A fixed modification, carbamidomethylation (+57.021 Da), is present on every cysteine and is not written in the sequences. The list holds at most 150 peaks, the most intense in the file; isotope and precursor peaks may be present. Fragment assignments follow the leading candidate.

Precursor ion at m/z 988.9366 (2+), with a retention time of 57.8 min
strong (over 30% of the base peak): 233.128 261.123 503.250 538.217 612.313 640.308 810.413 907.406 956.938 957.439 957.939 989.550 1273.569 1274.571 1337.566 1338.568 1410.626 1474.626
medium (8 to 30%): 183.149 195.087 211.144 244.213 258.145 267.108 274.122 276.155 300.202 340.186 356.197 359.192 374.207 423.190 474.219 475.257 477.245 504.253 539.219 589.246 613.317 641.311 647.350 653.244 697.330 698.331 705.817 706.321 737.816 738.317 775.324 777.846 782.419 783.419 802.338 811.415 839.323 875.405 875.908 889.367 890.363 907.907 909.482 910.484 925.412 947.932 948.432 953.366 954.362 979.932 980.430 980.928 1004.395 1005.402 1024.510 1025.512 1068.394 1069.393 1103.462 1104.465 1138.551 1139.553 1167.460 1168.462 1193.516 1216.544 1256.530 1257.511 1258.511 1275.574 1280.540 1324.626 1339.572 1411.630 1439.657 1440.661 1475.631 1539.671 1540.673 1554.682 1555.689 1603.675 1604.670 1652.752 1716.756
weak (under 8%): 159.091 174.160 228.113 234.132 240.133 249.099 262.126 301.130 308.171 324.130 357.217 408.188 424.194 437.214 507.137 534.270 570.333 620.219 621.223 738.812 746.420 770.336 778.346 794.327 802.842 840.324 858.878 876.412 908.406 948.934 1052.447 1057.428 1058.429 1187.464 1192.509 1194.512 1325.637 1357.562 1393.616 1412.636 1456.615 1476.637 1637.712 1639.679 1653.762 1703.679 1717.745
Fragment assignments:
immonium W 159.091
int PI-CO 183.149
int HG 195.087
int PI 211.144
a2 233.128
a2 M+1 234.132
int EH-H2O 249.099
y2-H2O 258.145
b2 261.123
b2 M+1 262.126
int EH 267.108
y2 276.155
int NW 301.130
int HGI 308.171
int EHG 324.130
int PIE 340.186
b3-H2O 356.197
y3-CH4SO 359.192
b3 374.207
y3 423.190
y3 M+1 424.194
int IEHG 437.214
y4-CH4SO 474.219
a4 475.257
int PIEH 477.245
b4 503.250
b4 M+1 504.253
int DDM[+15.9949]E 507.137
int PIEHG 534.270
y4 538.217
y4 M+1 539.219
y5-CH4SO 589.246
a5 612.313
a5 M+1 613.317
b5 640.308
b5 M+1 641.311
int PIEHGI 647.350
y5 653.244
b6 697.330
b6 M+1 698.331
y12-CH4SO++ 705.817
y12-CH4SO++ M+1 706.321
y12++ 737.816
y12++ M+1 738.317
y12++ M+2 738.812
y13-CH4SO++ 770.336
y6-CH4SO 775.324
b13++ 777.846
b13++ M+1 778.346
a7 782.419
a7 M+1 783.419
y13++ 802.338
y13++ M+1 802.842
b7 810.413
b7 M+1 811.415
y6 839.323
y6 M+1 840.324
y14++ 858.878
y15-CH4SO++ 875.405
y15-CH4SO++ M+1 875.908
y15-CH4SO++ M+2 876.412
y7-CH4SO 889.367
y7-CH4SO M+1 890.363
y15++ 907.406
y15++ M+1 907.907
y15++ M+2 908.406
b8 909.482
b8 M+1 910.484
y7 953.366
y7 M+1 954.362
precursor-CH4SO++ 956.938
precursor-CH4SO++ M+1 957.439
precursor-CH4SO++ M+2 957.939
precursor-H2O++ 979.932
precursor-NH3++ 980.430
precursor-NH3++ M+1 980.928
y8-CH4SO 1004.395
y8-CH4SO M+1 1005.402
b9 1024.510
b9 M+1 1025.512
y8 1068.394
y8 M+1 1069.393
y9-CH4SO 1103.462
y9-CH4SO M+1 1104.465
b10 1138.551
b10 M+1 1139.553
y9 1167.460
y9 M+1 1168.462
y10-CH4SO 1216.544
y11-CH4SO 1273.569
y11-CH4SO M+1 1274.571
y11-CH4SO M+2 1275.574
y10 1280.540
b11 1324.626
b11 M+1 1325.637
y11 1337.566
y11 M+1 1338.568
y11 M+2 1339.572
y12-CH4SO 1410.626
y12-CH4SO M+1 1411.630
y12-CH4SO M+2 1412.636
b12 1439.657
b12 M+1 1440.661
y12-H2O 1456.615
y12 1474.626
y12 M+1 1475.631
y12 M+2 1476.637
y13-CH4SO 1539.671
y13-CH4SO M+1 1540.673
b13 1554.682
b13 M+1 1555.689
y13 1603.675
y13 M+1 1604.670
b14-CH4SO 1637.712
y14-CH4SO 1652.752
y14-CH4SO M+1 1653.762
y14 1716.756
Possible sequences:
1. YPIEHGIVN[+0.9840]NWDDM[+15.9949]EK, almost certain
Formula: C87H125N21O30S | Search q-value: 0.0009 | Measured neutral mass: 1975.859 Da | Residues whose order the peaks leave open: E15-K16

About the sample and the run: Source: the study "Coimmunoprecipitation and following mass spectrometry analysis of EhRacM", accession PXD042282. The sample under study is from Entamoeba histolytica HM-1:IMSS. The sample: strain: HM-1:IMSS; material: trophozoites; genotype: empty vector (pEhEx-HA mock); treatment: DSP crosslinking; medium: BIS medium; extract: anti-HA co-immunoprecipitation eluate. Proteolysis was carried out with trypsin. Run on Orbitrap Fusion Lumos.